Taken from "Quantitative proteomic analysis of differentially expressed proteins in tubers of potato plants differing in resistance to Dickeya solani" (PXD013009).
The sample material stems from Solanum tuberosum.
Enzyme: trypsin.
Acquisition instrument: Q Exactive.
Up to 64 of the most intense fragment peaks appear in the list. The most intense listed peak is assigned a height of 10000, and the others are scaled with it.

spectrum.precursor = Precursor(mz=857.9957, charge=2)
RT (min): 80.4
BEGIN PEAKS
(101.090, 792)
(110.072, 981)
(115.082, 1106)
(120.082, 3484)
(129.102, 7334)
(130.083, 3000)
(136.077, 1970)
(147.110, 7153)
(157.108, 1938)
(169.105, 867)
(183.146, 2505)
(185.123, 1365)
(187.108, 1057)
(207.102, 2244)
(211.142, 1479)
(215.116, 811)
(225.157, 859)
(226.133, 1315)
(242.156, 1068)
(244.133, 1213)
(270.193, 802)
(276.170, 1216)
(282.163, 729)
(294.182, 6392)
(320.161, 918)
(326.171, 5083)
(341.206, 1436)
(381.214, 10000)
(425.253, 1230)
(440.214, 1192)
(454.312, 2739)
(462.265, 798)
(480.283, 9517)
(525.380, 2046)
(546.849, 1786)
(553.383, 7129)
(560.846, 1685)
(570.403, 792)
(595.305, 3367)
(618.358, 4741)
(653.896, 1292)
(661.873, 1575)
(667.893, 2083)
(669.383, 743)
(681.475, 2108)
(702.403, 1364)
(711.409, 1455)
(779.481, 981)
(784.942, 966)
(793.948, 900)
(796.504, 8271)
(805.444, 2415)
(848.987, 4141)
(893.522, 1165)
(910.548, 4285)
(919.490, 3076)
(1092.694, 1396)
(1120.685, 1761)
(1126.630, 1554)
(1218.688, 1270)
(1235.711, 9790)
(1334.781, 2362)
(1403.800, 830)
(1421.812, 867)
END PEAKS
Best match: RLALVKDNPLDVSFK, probability 0.99
Molecular formula: C78H131N21O22
Bonds covered: 11 of 14
Measured neutral mass: 1713.977 Da
Labelled peaks:
120.082 → immonium F
129.102 → y1-H2O
187.108 → internal-VS
211.142 → internal-PL
270.193 → b2
276.170 → y2-H2O
294.182 → y2
326.171 → internal-PLD
381.214 → y3
440.214 → internal-DNPL
454.312 → b4
480.283 → y4
553.383 → b5
560.846 → b10^2
595.305 → y5
618.358 → b11^2
667.893 → b12^2
681.475 → b6
702.403 → b13-H2O^2
711.409 → b13^2
779.481 → b7-NH3
784.942 → b14^2
796.504 → b7
805.444 → y7
848.987 → prec-H2O^2
893.522 → b8-NH3
910.548 → b8
919.490 → y8
1092.694 → a10
1120.685 → b10
1218.688 → b11-NH3
1235.711 → b11
1334.781 → b12
1403.800 → b13-H2O
1421.812 → b13